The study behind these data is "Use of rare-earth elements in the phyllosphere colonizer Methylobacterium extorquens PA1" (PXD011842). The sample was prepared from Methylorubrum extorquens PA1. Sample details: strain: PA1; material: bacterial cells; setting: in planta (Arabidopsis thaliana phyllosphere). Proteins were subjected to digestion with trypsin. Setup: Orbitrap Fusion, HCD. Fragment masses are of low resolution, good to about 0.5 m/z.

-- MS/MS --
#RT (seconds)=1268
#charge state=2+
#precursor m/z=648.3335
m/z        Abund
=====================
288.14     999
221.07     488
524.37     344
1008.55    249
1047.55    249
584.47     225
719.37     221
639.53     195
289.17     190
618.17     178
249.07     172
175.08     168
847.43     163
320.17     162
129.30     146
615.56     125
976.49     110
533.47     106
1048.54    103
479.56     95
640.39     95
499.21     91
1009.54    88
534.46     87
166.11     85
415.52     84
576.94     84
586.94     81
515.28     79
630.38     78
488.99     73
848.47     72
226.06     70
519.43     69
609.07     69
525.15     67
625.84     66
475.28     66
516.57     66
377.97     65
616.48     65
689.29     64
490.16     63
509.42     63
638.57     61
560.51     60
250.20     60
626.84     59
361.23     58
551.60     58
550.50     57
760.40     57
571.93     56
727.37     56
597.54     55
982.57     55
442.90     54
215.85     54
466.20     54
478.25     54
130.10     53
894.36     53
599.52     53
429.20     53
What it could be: {"TFAEQTKSDLR": "near certain, 99%"}
PTMs: none
Elemental formula: C55H90N16O20
Precursor error: +0.6 ppm
Intensity explained: 50%
Bonds covered: 6 of 10
Ions assigned:
ion	m/z
y1	175.08
a2	221.07
b2	249.07
y2	288.14
b3	320.17
y9²⁺	524.37
p-H2O²⁺	639.53
y6	719.37
y7	847.43
y7 13C	848.47
y8	976.49
b9	1008.55
b9 13C	1009.54
y9	1047.55
y9 13C	1048.54